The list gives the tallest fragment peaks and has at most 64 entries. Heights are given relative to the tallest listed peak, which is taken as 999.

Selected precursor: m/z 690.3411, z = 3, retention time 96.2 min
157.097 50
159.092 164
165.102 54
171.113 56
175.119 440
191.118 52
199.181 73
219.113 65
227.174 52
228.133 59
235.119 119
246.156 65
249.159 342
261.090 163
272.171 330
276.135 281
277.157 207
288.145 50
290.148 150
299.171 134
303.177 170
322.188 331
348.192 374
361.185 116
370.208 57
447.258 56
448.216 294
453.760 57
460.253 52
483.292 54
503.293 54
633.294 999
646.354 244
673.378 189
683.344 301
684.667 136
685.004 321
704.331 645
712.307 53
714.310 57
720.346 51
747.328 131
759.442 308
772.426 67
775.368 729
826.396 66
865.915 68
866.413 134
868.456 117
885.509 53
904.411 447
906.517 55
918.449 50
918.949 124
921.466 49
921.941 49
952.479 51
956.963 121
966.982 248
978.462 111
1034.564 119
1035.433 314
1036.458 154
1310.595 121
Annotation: 175.119 (y1); 290.148 (y2); 361.185 (y3); 448.216 (y4); 633.294 (y6); 704.331 (y7); 775.368 (y8); 904.411 (y9); 1035.433 (y10); 1310.595 (y12); 978.462 (y18^2); 277.157 (b2); 348.192 (b3); 447.258 (b4); 646.354 (b6); 759.442 (b7); 906.517 (b8); 1034.564 (b9); 249.159 (a2); 684.667 (parent-17^3); 171.113 (AV internal); 228.133 (VQ internal); 261.090 (ME internal); 276.135 (FQ internal); 299.171 (AVQ internal); 370.208 (AVQA internal); 460.253 (QALF internal); 685.004 (parent-17^3 isotope)
Hits:
1) LYAVQALFQMEAAGQSADR, 99%
Theoretical neutral mass: 2068.0048 Da
Precursor mass error: -1.6 ppm
Explained intensity: 65%
Order not shown by the fragments: Q5-A6, G14-Q15

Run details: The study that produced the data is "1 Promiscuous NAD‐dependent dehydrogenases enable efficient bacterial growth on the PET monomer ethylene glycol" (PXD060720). organism=Paracoccus denitrificans SD1. The sample: material: cells. Proteins were subjected to digestion with trypsin. Fragmentation by HCD; spectra measured on Orbitrap Exploris 480.